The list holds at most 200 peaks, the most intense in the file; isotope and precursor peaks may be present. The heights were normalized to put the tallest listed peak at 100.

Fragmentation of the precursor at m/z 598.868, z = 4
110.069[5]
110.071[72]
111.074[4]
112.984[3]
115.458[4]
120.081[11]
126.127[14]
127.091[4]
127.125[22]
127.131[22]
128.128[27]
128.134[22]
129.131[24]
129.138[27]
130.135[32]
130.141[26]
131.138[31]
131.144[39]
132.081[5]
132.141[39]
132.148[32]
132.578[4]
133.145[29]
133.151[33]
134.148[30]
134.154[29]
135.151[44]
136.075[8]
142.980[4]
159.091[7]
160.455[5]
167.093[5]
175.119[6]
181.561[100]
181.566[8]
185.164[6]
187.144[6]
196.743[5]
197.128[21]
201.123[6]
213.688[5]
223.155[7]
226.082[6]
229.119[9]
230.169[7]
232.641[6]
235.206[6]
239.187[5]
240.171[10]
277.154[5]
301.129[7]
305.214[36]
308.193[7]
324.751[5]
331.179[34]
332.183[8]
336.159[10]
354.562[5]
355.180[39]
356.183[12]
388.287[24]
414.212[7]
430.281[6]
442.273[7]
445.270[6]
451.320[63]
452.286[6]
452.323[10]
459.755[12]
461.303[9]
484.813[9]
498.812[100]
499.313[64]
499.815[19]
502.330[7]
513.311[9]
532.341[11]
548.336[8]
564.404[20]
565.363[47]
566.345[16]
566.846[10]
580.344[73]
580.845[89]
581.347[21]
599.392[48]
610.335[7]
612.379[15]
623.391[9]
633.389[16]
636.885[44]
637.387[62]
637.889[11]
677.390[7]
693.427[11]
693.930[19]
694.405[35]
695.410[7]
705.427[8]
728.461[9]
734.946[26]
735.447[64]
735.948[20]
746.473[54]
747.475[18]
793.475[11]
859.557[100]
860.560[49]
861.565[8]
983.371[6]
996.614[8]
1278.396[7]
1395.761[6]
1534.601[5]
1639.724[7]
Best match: [TMTpro]-NITLLHYLITIVENK[TMTpro]
Chance of being right: 99%
Modifications: a TMTpro tag on the N-terminus and a TMTpro tag on K15 | Calculated monoisotopic mass: 2391.4387 Da | Share of listed intensity explained: 70% | Protein match: Disheveled-associated activator of morphogenesis 1 (DAAM1, Q9Y4D1) | Species: Homo sapiens | Observed mass: 2391.443 Da | Residues whose order the peaks leave open: N1-I2, T10-I11
Assignments: 110.071 immonium H; 111.074 immonium H M+1; 126.127 reporter ion; 127.125 reporter ion; 127.131 reporter ion; 128.128 reporter ion; 128.134 reporter ion; 129.131 reporter ion; 129.138 reporter ion; 130.135 reporter ion; 130.141 reporter ion; 131.138 reporter ion; 131.144 reporter ion; 132.141 reporter ion; 132.148 reporter ion; 133.145 reporter ion; 133.151 reporter ion; 134.148 reporter ion; 134.154 reporter ion; 135.151 reporter ion; 136.075 immonium Y; 201.123 int(VE-CO); 229.119 int(VE); 277.154 int(YL); 301.129 int(HY); 305.214 intact tag; 414.212 int(LHY); 445.270 y5-NH3²⁺; 451.320 y1; 452.323 y1 M+1; 498.812 b6²⁺; 499.313 b6²⁺ M+1; 499.815 b6²⁺ M+2; 532.341 b2; 548.336 y2-NH3; 565.363 y2; 580.344 b7²⁺; 580.845 b7²⁺ M+1; 581.347 b7²⁺ M+2; 633.389 b3; 636.885 b8²⁺; 637.387 b8²⁺ M+1; 637.889 b8²⁺ M+2; 693.427 b9²⁺; 693.930 b9²⁺ M+1; 694.405 y3; 695.410 y3 M+1; 728.461 b4-H2O; 734.946 b10-H2O²⁺; 746.473 b4; 747.475 b4 M+1; 793.475 y4; 859.557 b5; 860.560 b5 M+1; 861.565 b5 M+2; 996.614 b6

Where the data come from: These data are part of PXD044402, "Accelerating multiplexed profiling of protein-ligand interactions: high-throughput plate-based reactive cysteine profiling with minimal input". Material from Homo sapiens was analysed. The study develops a plate-based, low-input, 18-plex TMT reactive cysteine profiling platform and uses it to screen electrophile libraries and covalent drugs for cysteine engagement in native human cell proteomes. Compound-treated lysates are labelled with a desthiobiotin iodoacetamide probe, multiplexed with TMT, enriched on streptavidin and analysed by LC-MS/MS. The sample: strain: HEK293T; material: cell lysate; extract: DBIA-labelled cysteine peptides, streptavidin enrichment. Enzymatic digestion was performed using trypsin. Peptides were fragmented with HCD and the spectra were recorded on Orbitrap Eclipse.